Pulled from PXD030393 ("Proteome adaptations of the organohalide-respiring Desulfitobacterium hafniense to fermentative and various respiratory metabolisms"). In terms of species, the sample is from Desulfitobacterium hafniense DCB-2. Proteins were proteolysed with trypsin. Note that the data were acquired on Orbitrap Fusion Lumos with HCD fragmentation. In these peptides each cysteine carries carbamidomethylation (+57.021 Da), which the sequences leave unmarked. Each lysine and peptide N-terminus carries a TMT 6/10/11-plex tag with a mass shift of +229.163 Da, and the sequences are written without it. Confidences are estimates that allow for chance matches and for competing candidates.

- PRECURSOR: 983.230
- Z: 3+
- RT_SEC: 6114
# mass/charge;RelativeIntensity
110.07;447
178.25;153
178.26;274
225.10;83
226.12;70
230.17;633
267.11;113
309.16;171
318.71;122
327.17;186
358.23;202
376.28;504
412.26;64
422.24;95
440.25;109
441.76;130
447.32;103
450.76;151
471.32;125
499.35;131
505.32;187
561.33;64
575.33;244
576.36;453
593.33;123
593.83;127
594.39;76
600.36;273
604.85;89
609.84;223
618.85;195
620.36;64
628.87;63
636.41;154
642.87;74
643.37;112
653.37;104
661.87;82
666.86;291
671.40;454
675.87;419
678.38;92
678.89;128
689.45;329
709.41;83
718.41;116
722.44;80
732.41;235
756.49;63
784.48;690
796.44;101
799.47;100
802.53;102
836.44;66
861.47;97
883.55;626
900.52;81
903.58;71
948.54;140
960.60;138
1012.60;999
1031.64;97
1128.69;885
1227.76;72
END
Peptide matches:
- QIEALVEHSNIQEVPAGTIIAEK (0.99)
Modified residues: only the fixed ones | Elemental formula: C125[13C]8H221N31[15N]2O41 | Backbone bonds with an ion: 22 of 22 | Protein match: Transcriptional regulator, Crp/Fnr family (Dhaf_1507, B8FP34) | Protein positions: 26-48 | Protein's organism: Desulfitobacterium hafniense | Measured neutral mass: 2946.668 Da | Residues whose order the peaks leave open: none
Peak annotations: y1 +K 376.28 | y2 +E 505.32 | y3 +A 576.36 | y4 +I 689.45 | y5 +I 802.53 | y6 +T 903.58 | y7 +G 960.60 | y8 +A 1031.64 | y9 +P 1128.69 | y10 +V 1227.76 | b1 +Q 358.23 | b2 +I 471.32 | b3 +E 600.36 | b4 +A 671.40 | b5 +L 784.48 | b6 +V 883.55 | b7 +E 1012.60 | b8^2+ +H 575.33 | b9^2+ +S 618.85 | b10^2+ +N 675.87 | b11^2+ +I 732.41 | b12^2+ +Q 796.44 | b9-H2O^2+ 609.84 | b10-H2O^2+ 666.86 | a5 756.49 | internal HS 225.10 | internal PAG 226.12 | internal EH 267.11 | internal PAGT 327.17 | internal PAGTI 440.25 | imm. H 110.07 | tag ion 230.17